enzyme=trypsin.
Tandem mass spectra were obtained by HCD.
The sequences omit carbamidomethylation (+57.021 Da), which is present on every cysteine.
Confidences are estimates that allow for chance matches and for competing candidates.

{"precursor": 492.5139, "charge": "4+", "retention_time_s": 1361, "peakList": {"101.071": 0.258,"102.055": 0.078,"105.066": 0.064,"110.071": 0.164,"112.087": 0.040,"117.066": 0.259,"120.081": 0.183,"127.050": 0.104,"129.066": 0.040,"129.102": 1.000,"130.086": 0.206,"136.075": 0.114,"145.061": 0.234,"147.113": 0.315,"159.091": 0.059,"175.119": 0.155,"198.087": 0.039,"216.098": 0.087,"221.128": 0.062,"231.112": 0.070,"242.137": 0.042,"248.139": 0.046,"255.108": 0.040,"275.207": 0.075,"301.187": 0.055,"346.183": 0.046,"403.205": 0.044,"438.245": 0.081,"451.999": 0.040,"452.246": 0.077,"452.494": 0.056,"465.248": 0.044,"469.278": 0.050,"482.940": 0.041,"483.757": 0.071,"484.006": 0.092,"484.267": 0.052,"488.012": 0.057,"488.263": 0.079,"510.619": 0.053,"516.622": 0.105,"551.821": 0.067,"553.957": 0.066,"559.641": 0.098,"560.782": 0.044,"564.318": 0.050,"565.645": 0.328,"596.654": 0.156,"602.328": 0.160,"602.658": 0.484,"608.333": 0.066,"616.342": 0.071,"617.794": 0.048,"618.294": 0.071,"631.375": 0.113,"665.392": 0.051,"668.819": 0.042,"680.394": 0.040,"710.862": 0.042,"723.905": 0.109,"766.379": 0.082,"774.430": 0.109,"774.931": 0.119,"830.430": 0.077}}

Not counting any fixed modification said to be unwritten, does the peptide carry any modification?
No, none to report.

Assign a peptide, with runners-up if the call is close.
* GSQFTSKEERDKWIKK: 99%

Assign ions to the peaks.
101.071: imm(Q), 102.055: imm(E), 112.087: imm(R-NH3), 117.066: a2, 120.081: imm(F), 127.050: b2-H2O, 129.102: y1-H2O, 130.086: y1-NH3, 145.061: b2, 147.113: y1, 159.091: imm(W), 255.108: b3-H2O, 275.207: y2, 482.940: y11^3, 488.012: precursor-H2O^4, 488.263: precursor-H2O^4 isotope, 516.622: y12^3, 551.821: y8^2, 565.645: y13^3, 608.333: y14^3, 616.342: y9^2, 680.394: y10^2, 723.905: y11^2, 774.430: y12^2, 774.931: y12^2 isotope

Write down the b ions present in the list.
b2.

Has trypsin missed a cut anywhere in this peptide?
4 in total, after K7, R10, K12 and K15.

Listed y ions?
y1, y2, y8, y9, y10, y11, y12, y13 and y14.

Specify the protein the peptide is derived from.
Structural maintenance of chromosomes protein 3 (SMC3, Q9UQE7), residues 382 to 397.